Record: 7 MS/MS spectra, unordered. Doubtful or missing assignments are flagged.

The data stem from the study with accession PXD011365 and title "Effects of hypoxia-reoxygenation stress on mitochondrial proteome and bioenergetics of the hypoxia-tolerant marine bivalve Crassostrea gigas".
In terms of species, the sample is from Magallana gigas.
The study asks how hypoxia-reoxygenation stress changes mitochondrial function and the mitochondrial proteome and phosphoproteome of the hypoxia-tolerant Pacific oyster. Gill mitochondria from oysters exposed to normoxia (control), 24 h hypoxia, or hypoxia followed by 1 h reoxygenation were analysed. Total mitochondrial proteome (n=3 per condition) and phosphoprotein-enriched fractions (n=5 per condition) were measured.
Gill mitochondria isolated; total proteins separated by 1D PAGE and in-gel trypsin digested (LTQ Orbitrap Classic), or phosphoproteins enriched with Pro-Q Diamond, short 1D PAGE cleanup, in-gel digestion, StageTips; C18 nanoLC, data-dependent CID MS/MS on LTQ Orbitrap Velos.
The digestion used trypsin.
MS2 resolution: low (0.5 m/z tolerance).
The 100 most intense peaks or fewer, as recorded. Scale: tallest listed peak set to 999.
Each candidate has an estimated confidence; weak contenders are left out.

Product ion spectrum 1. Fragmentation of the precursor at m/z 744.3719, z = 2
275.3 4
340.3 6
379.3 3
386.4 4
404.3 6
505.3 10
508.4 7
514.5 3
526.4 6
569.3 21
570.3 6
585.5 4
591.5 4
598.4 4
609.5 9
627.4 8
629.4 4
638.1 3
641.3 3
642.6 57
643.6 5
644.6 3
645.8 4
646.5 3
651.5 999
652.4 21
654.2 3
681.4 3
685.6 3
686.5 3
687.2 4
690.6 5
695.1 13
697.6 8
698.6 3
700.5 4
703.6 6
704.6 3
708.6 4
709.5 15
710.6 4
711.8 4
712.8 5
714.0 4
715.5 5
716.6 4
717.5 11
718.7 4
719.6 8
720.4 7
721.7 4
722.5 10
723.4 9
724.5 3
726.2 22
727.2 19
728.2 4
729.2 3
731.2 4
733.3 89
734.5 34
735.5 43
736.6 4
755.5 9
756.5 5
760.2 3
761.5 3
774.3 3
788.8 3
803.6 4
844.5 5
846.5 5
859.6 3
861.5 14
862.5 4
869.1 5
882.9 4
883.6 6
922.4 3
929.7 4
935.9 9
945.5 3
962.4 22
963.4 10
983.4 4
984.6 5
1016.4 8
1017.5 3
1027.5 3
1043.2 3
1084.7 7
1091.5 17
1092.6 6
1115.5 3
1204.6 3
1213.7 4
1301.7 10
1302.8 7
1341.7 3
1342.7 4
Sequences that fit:
* SVPLETQPMTEQK - 90%
Elemental formula: C63H106N16O23S; Mass error: -3.0 ppm; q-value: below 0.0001; Observed mass: 1486.729 Da
Fragment annotation: 733.3 y6; 962.4 y8; 651.5 y11^2; 642.6 y11-18^2; 735.5 precursor-18^2; 734.5 y6 isotope; 963.4 y8 isotope

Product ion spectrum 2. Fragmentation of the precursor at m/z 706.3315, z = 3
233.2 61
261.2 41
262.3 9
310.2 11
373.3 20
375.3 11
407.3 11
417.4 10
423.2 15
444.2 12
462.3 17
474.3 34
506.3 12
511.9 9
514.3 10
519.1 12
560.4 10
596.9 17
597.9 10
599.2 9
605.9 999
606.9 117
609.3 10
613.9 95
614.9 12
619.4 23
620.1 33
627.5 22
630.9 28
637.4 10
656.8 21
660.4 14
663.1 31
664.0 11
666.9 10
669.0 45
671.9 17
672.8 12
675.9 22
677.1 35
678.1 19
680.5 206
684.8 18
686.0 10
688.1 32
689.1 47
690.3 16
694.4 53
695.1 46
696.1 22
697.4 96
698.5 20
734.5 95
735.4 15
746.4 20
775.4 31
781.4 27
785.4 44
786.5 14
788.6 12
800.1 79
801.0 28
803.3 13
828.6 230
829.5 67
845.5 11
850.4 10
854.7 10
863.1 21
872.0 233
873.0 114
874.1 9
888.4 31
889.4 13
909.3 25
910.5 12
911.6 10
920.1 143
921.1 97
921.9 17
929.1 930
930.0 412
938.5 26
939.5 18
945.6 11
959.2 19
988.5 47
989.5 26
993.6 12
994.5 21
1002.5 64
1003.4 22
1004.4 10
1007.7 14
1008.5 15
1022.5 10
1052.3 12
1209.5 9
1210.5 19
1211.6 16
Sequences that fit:
* LFNSGMDC(cam)GVTSMTINNKK - 90%
Elemental formula: C87H145N25O30S3; Mass error: -1.2 ppm; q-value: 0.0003; Protein: Profilin (CGI_10009537, K1PRV7); Residues: 51-69; Observed mass: 2115.973 Da
Fragment annotation: 677.1 y12^2; 734.5 y13^2; 800.1 y14^2; 828.6 y15^2; 872.0 y16^2; 929.1 y17^2; 1002.5 y18^2; 261.2 b2; 920.1 y17-18^2; 233.2 a2; 613.9 y17-18^3 or y17-17^3

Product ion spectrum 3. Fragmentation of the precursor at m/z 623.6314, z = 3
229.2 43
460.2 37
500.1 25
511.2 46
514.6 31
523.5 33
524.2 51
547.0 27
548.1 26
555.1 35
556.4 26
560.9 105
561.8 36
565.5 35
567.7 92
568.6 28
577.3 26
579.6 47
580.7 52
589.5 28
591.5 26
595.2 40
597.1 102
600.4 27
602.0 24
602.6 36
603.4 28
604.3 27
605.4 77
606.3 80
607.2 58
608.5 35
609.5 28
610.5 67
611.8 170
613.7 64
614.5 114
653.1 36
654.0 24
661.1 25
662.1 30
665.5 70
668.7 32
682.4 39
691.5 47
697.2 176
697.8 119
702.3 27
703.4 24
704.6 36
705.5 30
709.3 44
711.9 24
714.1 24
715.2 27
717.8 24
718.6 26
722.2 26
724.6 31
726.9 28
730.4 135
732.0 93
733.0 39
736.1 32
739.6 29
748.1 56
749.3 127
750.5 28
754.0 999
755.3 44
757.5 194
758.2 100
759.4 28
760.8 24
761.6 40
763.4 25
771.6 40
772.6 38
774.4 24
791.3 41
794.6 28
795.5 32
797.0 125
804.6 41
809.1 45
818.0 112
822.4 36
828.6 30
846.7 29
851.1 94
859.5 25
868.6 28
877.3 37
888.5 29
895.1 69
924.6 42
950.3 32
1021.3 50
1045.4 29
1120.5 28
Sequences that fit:
* SFMDEVIQAVQGQSSSR - 90%
Elemental formula: C77H125N23O29S; Mass error: -0.6 ppm; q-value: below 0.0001; Observed mass: 1867.872 Da
Fragment annotation: 749.3 y7; 818.0 y15^2; 709.3 b6; 822.4 b7; 1120.5 b10; 560.9 b10^2; 750.5 y7 isotope

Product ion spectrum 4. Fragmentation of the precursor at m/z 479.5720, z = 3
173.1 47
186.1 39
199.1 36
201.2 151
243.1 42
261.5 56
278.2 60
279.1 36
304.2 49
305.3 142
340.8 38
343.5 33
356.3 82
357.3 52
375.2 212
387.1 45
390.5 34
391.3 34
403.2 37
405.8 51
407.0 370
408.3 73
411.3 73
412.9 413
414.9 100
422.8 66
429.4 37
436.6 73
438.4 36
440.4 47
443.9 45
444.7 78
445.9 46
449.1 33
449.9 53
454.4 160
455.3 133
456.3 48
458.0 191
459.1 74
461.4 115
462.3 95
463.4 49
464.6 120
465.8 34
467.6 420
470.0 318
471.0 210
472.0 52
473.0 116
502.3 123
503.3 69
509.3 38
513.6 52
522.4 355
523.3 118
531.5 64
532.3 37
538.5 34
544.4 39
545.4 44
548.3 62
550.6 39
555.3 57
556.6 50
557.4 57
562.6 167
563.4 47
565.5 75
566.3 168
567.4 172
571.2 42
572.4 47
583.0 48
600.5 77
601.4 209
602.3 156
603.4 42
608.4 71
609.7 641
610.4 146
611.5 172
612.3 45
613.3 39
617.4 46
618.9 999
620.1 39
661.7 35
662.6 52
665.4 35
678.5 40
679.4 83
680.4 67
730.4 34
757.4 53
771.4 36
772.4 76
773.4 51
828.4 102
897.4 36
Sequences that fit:
* VTPLSDSGASFAER - 99%
Elemental formula: C61H97N17O23; Mass error: -0.1 ppm; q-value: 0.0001; Protein: Neutral and basic amino acid transport protein rBAT (CGI_10016534, K1Q253); Residues: 393-406; Observed mass: 1435.694 Da
Fragment annotation: 304.2 y2; 375.2 y3; 522.4 y4; 609.7 y5; 305.3 y5^2; 412.9 y8^2; 470.0 y9^2; 618.9 y12^2; 201.2 b2; 411.3 b4; 757.4 b8; 828.4 b9; 414.9 b9^2; 567.4 b12^2; 461.4 y9-18^2; 523.3 y4 isotope

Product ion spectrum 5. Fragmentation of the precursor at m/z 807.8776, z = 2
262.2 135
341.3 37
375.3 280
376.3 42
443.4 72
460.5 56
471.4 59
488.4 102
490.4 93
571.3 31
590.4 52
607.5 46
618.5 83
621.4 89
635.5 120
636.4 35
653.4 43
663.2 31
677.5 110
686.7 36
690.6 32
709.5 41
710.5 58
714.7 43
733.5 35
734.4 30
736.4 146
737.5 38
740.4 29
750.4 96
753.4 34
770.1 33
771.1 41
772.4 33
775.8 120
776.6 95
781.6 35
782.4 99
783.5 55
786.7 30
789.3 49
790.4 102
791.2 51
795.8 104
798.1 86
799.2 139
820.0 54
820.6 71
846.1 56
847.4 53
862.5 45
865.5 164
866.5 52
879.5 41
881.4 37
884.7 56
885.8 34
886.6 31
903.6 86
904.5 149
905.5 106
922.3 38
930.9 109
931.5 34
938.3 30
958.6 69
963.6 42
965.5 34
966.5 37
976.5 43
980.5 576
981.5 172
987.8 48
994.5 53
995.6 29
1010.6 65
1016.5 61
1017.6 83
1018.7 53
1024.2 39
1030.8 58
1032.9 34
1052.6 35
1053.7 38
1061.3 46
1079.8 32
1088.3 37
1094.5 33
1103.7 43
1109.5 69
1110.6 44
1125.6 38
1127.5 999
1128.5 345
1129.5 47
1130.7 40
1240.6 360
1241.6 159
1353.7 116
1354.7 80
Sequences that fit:
* FNLLFDEDMDSIR - 99%
Elemental formula: C71H107N17O24S; Mass error: +0.7 ppm; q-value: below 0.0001; Observed mass: 1613.741 Da
Fragment annotation: 490.4 y4; 621.4 y5; 736.4 y6; 865.5 y7; 980.5 y8; 1127.5 y9; 1240.6 y10; 1353.7 y11; 677.5 y11^2; 262.2 b2; 488.4 b4; 635.5 b5; 750.4 b6; 879.5 b7; 994.5 b8; 1125.6 b9; 1109.5 y9-18; 471.4 b4-17; 618.5 b5-17; 733.5 b6-17; 862.5 b7-17; 976.5 b8-18; 460.5 a4; 607.5 a5; 966.5 a8; 375.3 y3 or b3; 799.2 precursor-18^2; 636.4 b5 isotope; 737.5 y6 isotope; 866.5 y7 isotope; 981.5 y8 isotope; 995.6 b8 isotope; 1128.5 y9 isotope; 1241.6 y10 isotope; 1354.7 y11 isotope

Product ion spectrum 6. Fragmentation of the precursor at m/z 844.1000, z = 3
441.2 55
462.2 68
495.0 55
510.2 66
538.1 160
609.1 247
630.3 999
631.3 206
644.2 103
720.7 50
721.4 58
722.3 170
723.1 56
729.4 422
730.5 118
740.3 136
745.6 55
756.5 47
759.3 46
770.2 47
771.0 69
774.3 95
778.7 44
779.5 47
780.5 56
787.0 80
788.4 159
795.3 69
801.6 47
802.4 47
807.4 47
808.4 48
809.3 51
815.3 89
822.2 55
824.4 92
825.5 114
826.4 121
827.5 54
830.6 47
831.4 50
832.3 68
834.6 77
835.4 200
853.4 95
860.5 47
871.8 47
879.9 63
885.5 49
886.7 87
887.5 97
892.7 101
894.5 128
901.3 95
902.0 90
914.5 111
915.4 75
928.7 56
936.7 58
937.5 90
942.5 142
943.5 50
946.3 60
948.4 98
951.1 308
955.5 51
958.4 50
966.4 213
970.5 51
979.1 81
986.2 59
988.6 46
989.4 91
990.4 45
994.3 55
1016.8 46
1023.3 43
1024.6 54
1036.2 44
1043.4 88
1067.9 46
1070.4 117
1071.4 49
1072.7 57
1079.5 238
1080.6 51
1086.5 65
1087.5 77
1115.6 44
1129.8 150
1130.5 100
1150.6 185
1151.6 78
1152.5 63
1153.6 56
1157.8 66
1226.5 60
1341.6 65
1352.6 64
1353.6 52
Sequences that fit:
* INVVGFVMEWEFHRNQPTAKK - 65%
Observed mass: 2529.278 Da
Fragment annotation: 942.5 y8; 1079.5 y9; 1226.5 y10; 901.3 y14^2; 951.1 y15^2; 1024.6 y16^2; 630.3 b6; 729.4 b7; 860.5 b8; 989.4 b9; 631.3 b6 isotope; 730.5 b7 isotope; 943.5 y8 isotope; 990.4 b9 isotope; 1080.6 y9 isotope

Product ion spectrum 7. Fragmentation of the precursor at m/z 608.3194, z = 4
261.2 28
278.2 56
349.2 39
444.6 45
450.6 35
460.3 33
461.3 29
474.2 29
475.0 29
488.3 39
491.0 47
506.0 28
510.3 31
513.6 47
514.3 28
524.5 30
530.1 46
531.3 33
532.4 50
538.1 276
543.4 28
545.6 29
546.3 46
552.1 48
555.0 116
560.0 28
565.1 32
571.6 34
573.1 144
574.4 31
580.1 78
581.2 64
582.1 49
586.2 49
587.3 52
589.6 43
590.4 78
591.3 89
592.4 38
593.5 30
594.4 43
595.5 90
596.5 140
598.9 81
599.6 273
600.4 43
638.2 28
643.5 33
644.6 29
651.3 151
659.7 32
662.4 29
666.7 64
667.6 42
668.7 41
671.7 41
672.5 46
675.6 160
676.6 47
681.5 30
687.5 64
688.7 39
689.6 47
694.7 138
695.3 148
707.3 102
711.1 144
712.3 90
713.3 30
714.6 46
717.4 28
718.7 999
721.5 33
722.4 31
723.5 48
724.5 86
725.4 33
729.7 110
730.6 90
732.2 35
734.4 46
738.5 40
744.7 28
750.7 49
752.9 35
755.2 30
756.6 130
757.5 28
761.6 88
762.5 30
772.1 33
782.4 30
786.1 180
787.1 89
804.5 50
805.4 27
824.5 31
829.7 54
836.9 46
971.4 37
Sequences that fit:
* YNAMDKWTAQLQSLHLAVVNK - 85%
Elemental formula: C109H172N30O31S; Mass error: -1.7 ppm; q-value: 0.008; Observed mass: 2429.248 Da
Fragment annotation: 643.5 y6; 555.0 y10^2; 675.6 y12^2; 711.1 y13^2; 761.6 y14^2; 651.3 y17^3; 718.7 y19^3; 278.2 b2; 349.2 b3